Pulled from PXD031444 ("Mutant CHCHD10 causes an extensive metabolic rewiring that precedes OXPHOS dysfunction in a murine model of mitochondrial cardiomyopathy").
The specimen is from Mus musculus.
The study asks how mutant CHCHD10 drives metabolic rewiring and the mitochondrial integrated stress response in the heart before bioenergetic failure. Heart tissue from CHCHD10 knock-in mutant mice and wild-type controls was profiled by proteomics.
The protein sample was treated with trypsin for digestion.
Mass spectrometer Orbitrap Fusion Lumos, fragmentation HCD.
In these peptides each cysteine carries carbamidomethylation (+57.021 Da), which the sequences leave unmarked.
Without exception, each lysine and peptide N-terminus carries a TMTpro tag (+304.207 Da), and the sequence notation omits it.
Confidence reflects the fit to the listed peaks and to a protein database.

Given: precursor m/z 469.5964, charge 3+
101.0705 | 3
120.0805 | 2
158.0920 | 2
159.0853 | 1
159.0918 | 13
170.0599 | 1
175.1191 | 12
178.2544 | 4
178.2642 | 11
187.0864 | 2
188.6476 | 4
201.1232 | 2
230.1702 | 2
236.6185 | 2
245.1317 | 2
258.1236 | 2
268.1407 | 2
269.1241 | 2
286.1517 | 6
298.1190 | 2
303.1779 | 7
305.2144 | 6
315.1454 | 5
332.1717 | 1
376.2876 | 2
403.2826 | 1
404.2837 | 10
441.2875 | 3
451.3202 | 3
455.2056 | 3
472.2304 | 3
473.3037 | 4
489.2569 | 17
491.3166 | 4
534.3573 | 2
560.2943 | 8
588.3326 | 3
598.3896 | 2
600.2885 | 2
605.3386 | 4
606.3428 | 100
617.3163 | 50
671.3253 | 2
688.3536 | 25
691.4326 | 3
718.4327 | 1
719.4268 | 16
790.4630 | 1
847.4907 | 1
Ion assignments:
ion	m/z
y1+ +R	175.12
y2+ +Q	303.18
y3+ +W	489.26
y3++	245.13
y4+ +A	560.29
y5+ +G	617.32
y6+ +A	688.35
b1+ +V	404.28
b2+ +S	491.32
b3+ +D	606.34
b4+ +I	719.43
b5+ +A	790.46
b6+ +G	847.49
y1-NH3+	158.09
y2-NH3+	286.15
y3-NH3+	472.23
y3-NH3++	236.62
y5-NH3+	600.29
y6-NH3+	671.33
b2-H2O+	473.30
b3-H2O+	588.33
a1+	376.29
a4+	691.43
int AW	258.12
int WQ	315.15
imm. Q	101.07
imm. W	159.09
intact tag	305.21
Proposed sequence: VSDIAGAWQR
Probability: 99%
Modified residues: only the fixed ones
Monoisotopic mass: 1405.7639 Da
Precursor error: +2.5 ppm
Share of listed intensity explained: 85%
Source protein: Alpha-actinin-2 (Actn2, Q9JI91)
Protein positions: 368-377
Residues whose order the peaks leave open: none